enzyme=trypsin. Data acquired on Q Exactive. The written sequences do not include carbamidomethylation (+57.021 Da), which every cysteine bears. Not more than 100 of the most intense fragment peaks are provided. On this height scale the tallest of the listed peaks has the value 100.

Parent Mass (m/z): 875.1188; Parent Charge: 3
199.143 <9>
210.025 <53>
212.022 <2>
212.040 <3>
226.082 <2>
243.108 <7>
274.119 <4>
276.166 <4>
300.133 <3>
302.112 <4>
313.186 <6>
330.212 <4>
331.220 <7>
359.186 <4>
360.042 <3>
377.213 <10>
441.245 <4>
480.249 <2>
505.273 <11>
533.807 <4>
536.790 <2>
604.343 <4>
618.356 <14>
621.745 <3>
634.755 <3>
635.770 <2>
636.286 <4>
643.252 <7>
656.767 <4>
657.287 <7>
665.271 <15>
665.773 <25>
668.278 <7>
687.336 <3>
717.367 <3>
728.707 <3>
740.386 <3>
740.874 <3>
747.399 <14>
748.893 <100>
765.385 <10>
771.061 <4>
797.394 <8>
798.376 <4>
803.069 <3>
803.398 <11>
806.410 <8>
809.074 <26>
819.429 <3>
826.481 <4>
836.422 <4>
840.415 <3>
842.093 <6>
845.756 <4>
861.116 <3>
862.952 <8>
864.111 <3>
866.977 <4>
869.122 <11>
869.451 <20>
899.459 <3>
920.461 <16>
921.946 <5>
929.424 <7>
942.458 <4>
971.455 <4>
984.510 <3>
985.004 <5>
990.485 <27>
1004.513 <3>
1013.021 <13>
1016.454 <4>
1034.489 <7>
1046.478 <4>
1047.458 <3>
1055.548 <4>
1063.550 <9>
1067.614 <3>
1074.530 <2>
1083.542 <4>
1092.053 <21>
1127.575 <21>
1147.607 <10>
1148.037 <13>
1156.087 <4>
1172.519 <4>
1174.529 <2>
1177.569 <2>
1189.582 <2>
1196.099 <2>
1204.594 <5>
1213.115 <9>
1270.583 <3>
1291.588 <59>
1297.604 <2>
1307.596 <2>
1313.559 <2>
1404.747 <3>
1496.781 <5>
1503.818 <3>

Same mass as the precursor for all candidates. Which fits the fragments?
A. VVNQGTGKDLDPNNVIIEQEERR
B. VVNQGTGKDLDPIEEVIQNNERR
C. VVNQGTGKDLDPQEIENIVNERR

Answer: A
How many b and y ions does each candidate match? 21 for A, 17 for B and 17 for C.

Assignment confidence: very high
Ion assignments: 331.220 is y2, 717.367 is y5, 359.186 is y5 2+, 480.249 is y7 2+, 536.790 is y8 2+, 1496.781 is y12, 748.893 is y12 2+, 806.410 is y13 2+, 862.952 is y14 2+, 920.461 is y15 2+, 984.510 is y16 2+, 1013.021 is y17 2+, 1063.550 is y18 2+, 1092.053 is y19 2+, 1156.087 is y20 2+, 771.061 is y20 3+, 1213.115 is y21 2+, 809.074 is y21 3+, 842.093 is y22 3+, 199.143 is b2, 313.186 is b3, 441.245 is b4, 899.459 is b9, 1127.575 is b11, 942.458 is y7-NH3, 1055.548 is y8-NH3, 740.386 is y12-NH3 2+, 797.394 is y13-H2O 2+, 1004.513 is y17-NH3 2+, 1083.542 is y19-NH3 2+, 1204.594 is y21-NH3 2+, 869.122 is p-H2O 3+, 869.451 is p-NH3 3+, 300.133 is int(NQG), 985.004 is y16 2+ isotope